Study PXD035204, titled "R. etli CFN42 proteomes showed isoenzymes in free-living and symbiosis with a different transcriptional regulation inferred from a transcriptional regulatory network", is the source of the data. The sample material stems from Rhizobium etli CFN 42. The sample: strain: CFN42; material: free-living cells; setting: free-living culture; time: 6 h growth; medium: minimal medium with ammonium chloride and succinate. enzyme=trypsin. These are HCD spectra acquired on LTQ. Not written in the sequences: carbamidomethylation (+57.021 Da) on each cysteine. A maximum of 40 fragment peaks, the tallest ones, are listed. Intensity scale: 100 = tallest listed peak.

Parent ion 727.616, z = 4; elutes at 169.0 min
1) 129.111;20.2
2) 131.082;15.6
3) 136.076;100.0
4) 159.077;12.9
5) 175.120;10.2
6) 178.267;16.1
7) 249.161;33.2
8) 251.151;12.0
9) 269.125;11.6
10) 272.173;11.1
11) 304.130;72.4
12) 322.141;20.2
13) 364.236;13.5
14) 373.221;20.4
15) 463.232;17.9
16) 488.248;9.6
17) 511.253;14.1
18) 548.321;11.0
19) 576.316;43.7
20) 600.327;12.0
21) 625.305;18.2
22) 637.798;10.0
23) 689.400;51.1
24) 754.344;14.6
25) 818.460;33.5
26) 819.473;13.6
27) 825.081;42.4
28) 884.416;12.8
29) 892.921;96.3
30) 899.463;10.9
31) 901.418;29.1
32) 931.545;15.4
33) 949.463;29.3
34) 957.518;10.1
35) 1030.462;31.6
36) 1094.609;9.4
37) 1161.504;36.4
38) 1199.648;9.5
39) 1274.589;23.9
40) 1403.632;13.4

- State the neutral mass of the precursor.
  2906.435 Da = 4 × (m/z − 1.00728).

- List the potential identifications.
  GTYIPDLHLIPGNLELMEFEHDTPR (prob. 0.99)

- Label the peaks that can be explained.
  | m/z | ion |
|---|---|
| 131.082 | a2+ |
| 136.076 | imm. Y |
| 159.077 | b2+ |
| 175.120 | y1+ |
| 251.151 | int LH |
| 269.125 | int PGN |
| 272.173 | y2+ |
| 304.130 | b3-H2O+ |
| 322.141 | b3+ |
| 364.236 | int LHL |
| 373.221 | y3+ |
| 463.232 | int PDLH |
| 488.248 | y4+ |
| 511.253 | int PGNLE |
| 576.316 | int PDLHL |
| 625.305 | y5+ |
| 637.798 | y10++ |
| 689.400 | int PDLHLI |
| 754.344 | y6+ |
| 825.081 | y21+++ |
| 884.416 | y15-NH3++ |
| 892.921 | y15++ |
| 901.418 | y7+ |
| 949.463 | y16++ |
| 1030.462 | y8+ |
| 1161.504 | y9+ |
| 1274.589 | y10+ |
| 1403.632 | y11+ |

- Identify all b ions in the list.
  b2 and b3.

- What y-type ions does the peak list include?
  y1, y2, y3, y4, y5, y6, y7, y8, y9, y10, y11, y15, y16 and y21.

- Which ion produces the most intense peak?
  The peak at m/z 136.076 is imm. Y: the immonium ion of tyrosine.

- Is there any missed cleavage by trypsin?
  Count: 0.